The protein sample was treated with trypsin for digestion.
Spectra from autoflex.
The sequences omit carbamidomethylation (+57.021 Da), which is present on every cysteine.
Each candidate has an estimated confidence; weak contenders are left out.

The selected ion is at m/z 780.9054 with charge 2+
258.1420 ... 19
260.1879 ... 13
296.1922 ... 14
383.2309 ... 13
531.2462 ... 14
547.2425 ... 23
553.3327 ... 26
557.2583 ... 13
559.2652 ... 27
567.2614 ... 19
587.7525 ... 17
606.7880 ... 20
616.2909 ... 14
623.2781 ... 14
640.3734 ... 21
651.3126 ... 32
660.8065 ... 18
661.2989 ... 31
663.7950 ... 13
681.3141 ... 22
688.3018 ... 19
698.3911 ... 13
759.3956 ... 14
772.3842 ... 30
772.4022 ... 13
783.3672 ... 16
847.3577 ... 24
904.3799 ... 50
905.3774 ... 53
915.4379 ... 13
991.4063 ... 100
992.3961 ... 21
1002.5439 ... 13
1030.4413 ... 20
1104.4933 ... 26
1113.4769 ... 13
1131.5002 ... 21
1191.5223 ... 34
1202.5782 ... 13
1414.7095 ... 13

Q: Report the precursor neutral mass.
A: 1559.796 Da. Working: subtract the proton mass 1.00728 from the m/z, then multiply by 2.

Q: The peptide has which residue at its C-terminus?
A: K (lysine).

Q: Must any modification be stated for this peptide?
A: No, nothing to report.

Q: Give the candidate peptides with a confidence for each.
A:
* RWTDENIDTVALK (confidence 99%)

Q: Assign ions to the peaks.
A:
y9 1002.54
b4 559.27
b5 688.30
b7 915.44
b8 1030.44
b9 1131.50
b11++ 651.31
b12 1414.71
b9-H2O 1113.48
b9-H2O++ 557.26
b10-H2O++ 606.79
parent-NH3++ 772.38
Probably mixed in: SLGLSLSGGDQEDAGR/2 at m/z 781.37, with y8 847.36, y9 904.38, y10 991.41, y11 1104.49, y12 1191.52